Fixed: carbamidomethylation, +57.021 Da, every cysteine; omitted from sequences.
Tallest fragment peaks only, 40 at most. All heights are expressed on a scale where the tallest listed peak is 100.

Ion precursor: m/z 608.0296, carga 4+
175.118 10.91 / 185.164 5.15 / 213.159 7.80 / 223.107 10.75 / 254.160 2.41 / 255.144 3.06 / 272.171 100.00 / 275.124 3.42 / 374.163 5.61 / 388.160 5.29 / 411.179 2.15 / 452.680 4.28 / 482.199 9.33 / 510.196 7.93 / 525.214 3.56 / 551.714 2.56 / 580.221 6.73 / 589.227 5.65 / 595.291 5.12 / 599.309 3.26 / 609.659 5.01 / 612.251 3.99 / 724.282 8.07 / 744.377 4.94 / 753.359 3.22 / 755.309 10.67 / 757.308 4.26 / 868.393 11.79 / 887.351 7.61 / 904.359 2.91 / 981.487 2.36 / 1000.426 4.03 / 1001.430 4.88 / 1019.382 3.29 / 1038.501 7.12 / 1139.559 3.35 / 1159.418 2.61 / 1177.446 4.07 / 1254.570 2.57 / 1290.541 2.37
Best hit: SYHHSYEDTGLLCIHASADPR (0.99)
Modified residues: only the fixed ones | Elemental formula: C104H153N31O35S | Calculated mass: 2428.0866 Da | Mass error: +1.1 ppm | Explained intensity: 65% | Backbone bonds with an ion: 10 of 20 | Protein: Mitochondrial-processing peptidase subunit alpha (PMPCA, Q10713) | Organism: Homo sapiens
Fragment annotation: 175.118 y1; 223.107 a2; 254.160 y2-H2O; 255.144 y2-NH3; 272.171 y2; 275.124 int HH; 388.160 b3; 411.179 int CIH; 452.680 b7++; 510.196 b8++; 525.214 b4; 551.714 b9-H2O++; 580.221 b10-H2O++; 589.227 b10++; 612.251 b5; 753.359 y7; 757.308 b6-H2O; 904.359 b7; 1019.382 b8; 1139.559 y10; 1177.446 b10; 1290.541 b11

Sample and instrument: The biological source of the sample is Homo sapiens. Recorded for this sample: strain: K562; treatment: none (nuclear proteome); extract: nuclear extract, FASP digest; method: label-free, SAX fractionation; fraction: SAX pH 5. Fragmentation was done with HCD.